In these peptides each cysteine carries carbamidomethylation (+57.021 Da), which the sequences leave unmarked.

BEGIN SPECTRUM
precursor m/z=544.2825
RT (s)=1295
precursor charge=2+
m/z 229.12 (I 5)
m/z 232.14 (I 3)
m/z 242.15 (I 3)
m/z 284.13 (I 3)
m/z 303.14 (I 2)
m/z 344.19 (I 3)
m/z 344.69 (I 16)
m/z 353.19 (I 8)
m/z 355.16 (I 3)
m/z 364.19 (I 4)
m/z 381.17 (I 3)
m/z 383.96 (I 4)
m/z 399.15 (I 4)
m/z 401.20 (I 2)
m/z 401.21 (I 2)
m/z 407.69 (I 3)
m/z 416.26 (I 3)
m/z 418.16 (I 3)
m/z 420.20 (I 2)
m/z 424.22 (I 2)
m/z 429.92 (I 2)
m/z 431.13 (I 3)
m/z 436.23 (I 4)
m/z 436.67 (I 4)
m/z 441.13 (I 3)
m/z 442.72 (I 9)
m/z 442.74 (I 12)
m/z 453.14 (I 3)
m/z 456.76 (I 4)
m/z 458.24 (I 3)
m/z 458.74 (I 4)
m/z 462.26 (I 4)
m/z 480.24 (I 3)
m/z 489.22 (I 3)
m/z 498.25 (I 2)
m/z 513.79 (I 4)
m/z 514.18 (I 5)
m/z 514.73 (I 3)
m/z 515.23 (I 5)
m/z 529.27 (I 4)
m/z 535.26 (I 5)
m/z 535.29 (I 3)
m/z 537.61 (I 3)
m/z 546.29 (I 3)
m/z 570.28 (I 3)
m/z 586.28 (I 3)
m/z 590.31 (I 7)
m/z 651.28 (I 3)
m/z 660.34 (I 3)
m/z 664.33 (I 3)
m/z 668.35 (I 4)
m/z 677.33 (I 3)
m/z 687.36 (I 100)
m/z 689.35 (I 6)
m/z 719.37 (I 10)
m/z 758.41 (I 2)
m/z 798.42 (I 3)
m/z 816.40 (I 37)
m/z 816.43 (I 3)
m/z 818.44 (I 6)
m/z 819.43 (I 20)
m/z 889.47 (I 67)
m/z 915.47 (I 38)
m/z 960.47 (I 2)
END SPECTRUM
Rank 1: TAVEPQVMGR
ID confidence: probable
Calculated mass: 1086.5492 Da | Intensity explained: 42% | From protein: Glycosyltransferase (CCNA_01104, A0A0H3C8N1) | Location: 297-306 | Protein's organism: Caulobacter vibrioides | Precursor neutral mass: 1086.550 Da | Residues the ladder does not order: T1-A2, Q6-M8, G9-R10
Marked peaks: 229.12 int. VE, 232.14 y2, 344.19 y6++, 355.16 int. EPQ, 401.20 b4, 458.24 y8++, 480.24 b5-H2O, 498.25 b5, 535.29 parent-H2O++, 590.31 y5, 687.36 y6, 816.40 y7, 915.47 y8

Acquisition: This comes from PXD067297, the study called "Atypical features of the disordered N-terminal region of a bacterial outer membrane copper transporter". Sample organism: Caulobacter vibrioides NA1000. Enzyme: trypsin. The experiment used timsTOF Pro as its mass spectrometer.